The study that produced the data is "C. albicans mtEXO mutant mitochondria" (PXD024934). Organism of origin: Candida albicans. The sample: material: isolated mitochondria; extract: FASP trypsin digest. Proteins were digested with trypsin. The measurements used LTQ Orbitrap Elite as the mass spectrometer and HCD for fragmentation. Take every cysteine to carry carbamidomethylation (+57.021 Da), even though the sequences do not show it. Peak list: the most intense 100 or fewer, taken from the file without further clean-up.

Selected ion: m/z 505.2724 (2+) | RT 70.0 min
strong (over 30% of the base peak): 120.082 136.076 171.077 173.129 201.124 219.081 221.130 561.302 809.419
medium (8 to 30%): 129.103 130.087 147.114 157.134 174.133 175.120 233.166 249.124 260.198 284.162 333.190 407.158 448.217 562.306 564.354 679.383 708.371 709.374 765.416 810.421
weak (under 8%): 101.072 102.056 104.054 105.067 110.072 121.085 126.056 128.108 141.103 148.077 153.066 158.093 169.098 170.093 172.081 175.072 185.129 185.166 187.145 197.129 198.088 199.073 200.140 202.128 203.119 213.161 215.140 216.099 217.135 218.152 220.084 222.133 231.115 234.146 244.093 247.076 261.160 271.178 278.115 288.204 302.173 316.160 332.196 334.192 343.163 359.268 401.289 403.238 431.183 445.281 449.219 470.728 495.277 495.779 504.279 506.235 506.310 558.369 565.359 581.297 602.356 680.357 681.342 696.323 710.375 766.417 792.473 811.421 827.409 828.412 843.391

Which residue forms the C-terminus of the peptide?
It is arginine (R).

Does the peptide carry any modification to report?
No, none.

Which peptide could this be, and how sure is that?
SLTFIDSAR [99%]

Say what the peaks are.
imm(F) = 120.082, imm(F) iso1 = 121.085, y1-NH3 = 158.093, a2 = 173.129, a2 iso1 = 174.133, y1 = 175.120, internal-LT-CO = 187.145, internal-LT-H2O = 197.129, b2 = 201.124, b2 iso1 = 202.128, internal-LT = 215.140, y4-NH3^2 = 216.099, internal-TF-CO = 221.130, internal-TF-CO iso1 = 222.133, internal-TF-H2O = 231.115, internal-FI-CO = 233.166, internal-TF = 249.124, internal-FI = 261.160, b3-H2O = 284.162, b3 = 302.173, y3-NH3 = 316.160, y3 = 333.190, y3 iso1 = 334.192, y4 = 448.217, y4 iso1 = 449.219, y5 = 561.302, y5 iso1 = 562.306, y6 = 708.371, y6 iso1 = 709.374, y6 iso2 = 710.375, y7 = 809.419, y7 iso1 = 810.421, y7 iso2 = 811.421

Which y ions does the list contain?
y1, y3, y4, y5, y6 and y7.

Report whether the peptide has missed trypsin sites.
No, none.

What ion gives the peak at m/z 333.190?
Peak at m/z 333.190, assigned y3: the last 3 residues (SAR), charge 1+.